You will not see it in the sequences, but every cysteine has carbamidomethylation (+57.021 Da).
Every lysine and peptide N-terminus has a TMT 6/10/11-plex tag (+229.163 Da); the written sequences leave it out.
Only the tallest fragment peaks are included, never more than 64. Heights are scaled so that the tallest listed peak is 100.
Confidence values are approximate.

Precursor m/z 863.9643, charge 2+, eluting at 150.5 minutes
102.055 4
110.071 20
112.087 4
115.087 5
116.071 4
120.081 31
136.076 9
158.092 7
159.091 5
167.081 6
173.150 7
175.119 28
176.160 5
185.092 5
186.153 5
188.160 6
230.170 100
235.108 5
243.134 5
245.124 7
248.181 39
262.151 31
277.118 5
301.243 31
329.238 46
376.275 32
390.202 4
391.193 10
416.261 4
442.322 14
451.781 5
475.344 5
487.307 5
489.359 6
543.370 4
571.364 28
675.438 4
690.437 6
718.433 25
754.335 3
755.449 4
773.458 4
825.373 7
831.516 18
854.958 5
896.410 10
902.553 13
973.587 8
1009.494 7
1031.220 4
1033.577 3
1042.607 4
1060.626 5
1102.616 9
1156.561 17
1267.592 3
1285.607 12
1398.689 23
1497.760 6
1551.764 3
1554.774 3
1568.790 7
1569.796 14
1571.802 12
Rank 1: VLEFLAASFEESR - high
Formula: C76[13C]4H124N17[15N]O24 | Calculated mass: 1725.9140 Da | Precursor error: +0.0 ppm | Explained intensity: 68% | Protein match: Periodic tryptophan protein 2 homolog (Pwp2, Q8BU03) | Neutral mass: 1725.914 Da
Annotated peaks: 102.06 (Imm-E); 112.09 (Imm-R-NH3); 120.08 (Imm-F); 158.09 (y1-NH3); 175.12 (y1); 230.17 (tag ion); 235.11 (internal SF); 243.13 (internal LE); 245.12 (y2-NH3); 262.15 (y2); 277.12 (internal EF); 301.24 (a1); 329.24 (b1); 390.20 (internal LEF); 391.19 (y3); 442.32 (b2); 543.37 (a3); 571.36 (b3); 690.44 (a4); 718.43 (b4); 754.34 (y6); 825.37 (y7); 831.52 (b5); 854.96 (prec-H2O^2); 896.41 (y8); 902.55 (b6); 973.59 (b7); 1009.49 (y9); 1042.61 (b8-H2O); 1060.63 (b8); 1156.56 (y10); 1267.59 (y11-H2O); 1285.61 (y11); 1398.69 (y12)

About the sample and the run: The sample was obtained from Mus musculus. Primary mouse lung fibroblasts were adapted for two weeks to different temperatures and medium osmolarities to study proteome and phosphoproteome adaptation to changes in water potential. Ten samples (five conditions in duplicate) were TMT-labelled, pooled and fractionated. Recorded for this sample: material: primary lung fibroblasts; tmt channels: control, hypoosmotic, hyperosmotic, low temperature, high temperature (duplicates) mixed in one run. Protein cleavage by trypsin. Data were collected with HCD fragmentation on Q Exactive.